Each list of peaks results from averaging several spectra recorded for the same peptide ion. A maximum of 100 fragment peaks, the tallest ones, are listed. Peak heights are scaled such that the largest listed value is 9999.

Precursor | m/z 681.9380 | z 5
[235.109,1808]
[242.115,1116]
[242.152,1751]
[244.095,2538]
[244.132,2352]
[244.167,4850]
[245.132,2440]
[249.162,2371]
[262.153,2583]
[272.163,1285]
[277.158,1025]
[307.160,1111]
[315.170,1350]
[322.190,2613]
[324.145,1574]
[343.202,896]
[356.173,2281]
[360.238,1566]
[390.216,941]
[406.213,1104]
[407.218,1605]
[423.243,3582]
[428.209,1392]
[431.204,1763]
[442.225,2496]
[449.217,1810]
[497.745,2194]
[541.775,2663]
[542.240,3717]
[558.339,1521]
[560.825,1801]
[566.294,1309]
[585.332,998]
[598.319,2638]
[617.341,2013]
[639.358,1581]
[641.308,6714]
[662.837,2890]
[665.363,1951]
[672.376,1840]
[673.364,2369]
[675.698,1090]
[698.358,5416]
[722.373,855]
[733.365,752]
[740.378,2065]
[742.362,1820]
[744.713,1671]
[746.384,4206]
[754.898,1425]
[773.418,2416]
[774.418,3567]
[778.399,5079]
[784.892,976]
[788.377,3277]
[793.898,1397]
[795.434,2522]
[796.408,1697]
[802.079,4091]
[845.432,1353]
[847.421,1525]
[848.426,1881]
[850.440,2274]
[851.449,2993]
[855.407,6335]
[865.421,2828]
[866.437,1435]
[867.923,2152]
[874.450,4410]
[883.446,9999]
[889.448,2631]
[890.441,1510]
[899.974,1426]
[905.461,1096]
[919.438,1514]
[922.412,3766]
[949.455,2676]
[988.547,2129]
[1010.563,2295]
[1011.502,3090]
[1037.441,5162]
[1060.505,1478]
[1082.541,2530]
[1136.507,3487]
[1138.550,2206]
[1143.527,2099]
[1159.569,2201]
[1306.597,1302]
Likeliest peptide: AFHGEVVDFATFREQYLAELAQHEQEGKR (confidence 0.99)
Modifications: none; Elemental formula: C152H225N43O47; Intensity explained: 43%; Backbone bonds with an ion: 19 of 28; Order not shown by the fragments: A1-H3, G4-E5, F12-Q15, Q25-E26, G27-R29
Fragment matches: y3 +GKR (360.238) | y5 +QE (617.341) | y6 +E (746.384) | y7 +H (883.446) | y7 2+ (442.225) | y8 +Q (1011.502) | y9 +A (1082.541) | y9 2+ (541.775) | y10 2+ +L (598.319) | y11 2+ +E (662.837) | y12 2+ +A (698.358) | y13 2+ +L (754.898) | y18 3+ (744.713) | y19 3+ +T (778.399) | y20 3+ +A (802.079) | y22 3+ +DF (889.448) | b3 +AFH (356.173) | b5 +GE (542.240) | b6 +V (641.308) | b7 +V (740.378) | b8 +D (855.407) | b8 2+ (428.209) | b15 2+ (867.923) | b16 2+ +Y (949.455) | y8-NH3 2+ (497.745) | b7-H2O (722.373) | int. YL-CO (249.162) | int. YL (277.158) | int. EGK (315.170)

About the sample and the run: Derived from Escherichia coli. Acquired with HCD fragmentation.